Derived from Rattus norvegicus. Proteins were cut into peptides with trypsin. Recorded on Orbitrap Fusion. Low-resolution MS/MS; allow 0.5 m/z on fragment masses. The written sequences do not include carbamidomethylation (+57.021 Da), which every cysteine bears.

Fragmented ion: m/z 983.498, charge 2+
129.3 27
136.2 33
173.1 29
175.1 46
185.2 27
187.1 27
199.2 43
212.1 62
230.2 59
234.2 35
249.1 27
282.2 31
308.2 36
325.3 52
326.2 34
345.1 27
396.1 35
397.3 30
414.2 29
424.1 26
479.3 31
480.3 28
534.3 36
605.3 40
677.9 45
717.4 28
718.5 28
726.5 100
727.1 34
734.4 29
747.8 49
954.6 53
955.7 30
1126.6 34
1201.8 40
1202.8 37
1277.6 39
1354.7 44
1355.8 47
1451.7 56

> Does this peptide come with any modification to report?
Negative.

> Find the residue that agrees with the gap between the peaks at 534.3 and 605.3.
The gap equals 71.0 and corresponds to alanine (A), which has a residue mass of 71.0.

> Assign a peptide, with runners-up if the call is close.
1. QTLATPPMGDVHIAIMDR [firm, 99%]

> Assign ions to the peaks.
726.5 [y13 2+]; 212.1 [b2-H2O]; 230.2 [b2]; 1451.7 [y13]; 954.6 [y8]; 325.3 [b3-H2O]; 1355.8 [y12 iso1]; 175.1 [y1]; 677.9 [y12 2+]; 1354.7 [y12]; 605.3 [y5]; 534.3 [y4]; 1126.6 [y10]; 955.7 [y8 iso1]; 414.2 [b4]; 718.5 [y6]; 717.4 [y13-H2O 2+ or b14 2+]

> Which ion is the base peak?
Ion y13 2+ is the peak at m/z 726.5: the last 13 residues (PPMGDVHIAIMDR), charge 2+.

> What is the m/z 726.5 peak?
The annotation at m/z 726.5 is y13 2+, which stands for the last 13 residues (PPMGDVHIAIMDR), charge 2+.

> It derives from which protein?
Regulating synaptic membrane exocytosis protein 3 (Rims3, Q9JIR3), residues 149 to 166.

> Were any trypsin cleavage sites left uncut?
No, none.